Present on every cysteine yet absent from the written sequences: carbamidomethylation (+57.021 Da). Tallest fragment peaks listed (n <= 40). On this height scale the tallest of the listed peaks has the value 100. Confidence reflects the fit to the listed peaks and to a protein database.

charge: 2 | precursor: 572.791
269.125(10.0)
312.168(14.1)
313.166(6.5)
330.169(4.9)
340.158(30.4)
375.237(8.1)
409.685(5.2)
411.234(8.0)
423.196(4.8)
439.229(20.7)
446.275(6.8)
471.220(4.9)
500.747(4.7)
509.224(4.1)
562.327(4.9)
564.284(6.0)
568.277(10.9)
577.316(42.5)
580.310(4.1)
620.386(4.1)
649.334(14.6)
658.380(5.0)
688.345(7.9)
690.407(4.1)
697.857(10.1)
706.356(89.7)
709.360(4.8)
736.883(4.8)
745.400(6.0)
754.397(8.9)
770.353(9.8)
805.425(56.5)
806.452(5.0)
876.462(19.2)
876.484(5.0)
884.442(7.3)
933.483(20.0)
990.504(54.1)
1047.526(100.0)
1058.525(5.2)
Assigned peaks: 375.237 y3 +LSR, 446.275 y4 +A, 577.316 y5 +M, 706.356 y6 +E, 805.425 y7 +V, 876.462 y8 +A, 933.483 y9 +G, 990.504 y10 +G, 1047.526 y11 +G, 269.125 b4, 340.158 b5 +A, 439.229 b6 +V, 568.277 b7 +E, 770.353 b9 +MA, 688.345 y6-H2O, 312.168 a5, 411.234 a6, 564.284 precursor-NH3(2+)
Possible identities:
1) PGGGAVEMALSR (prob. 99%)
Mods: none; Theoretical neutral mass: 1143.5706 Da; Explained intensity: 80%; Cleavages seen: 9 of 11; Observed mass: 1143.567 Da; Residues the ladder does not order: L10-R12

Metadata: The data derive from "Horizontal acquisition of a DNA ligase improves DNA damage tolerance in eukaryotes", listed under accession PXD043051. The analysed material came from Adineta vaga. The sample: material: whole animal soluble protein extract. Proteolysis: trypsin. The spectra were recorded on timsTOF Pro.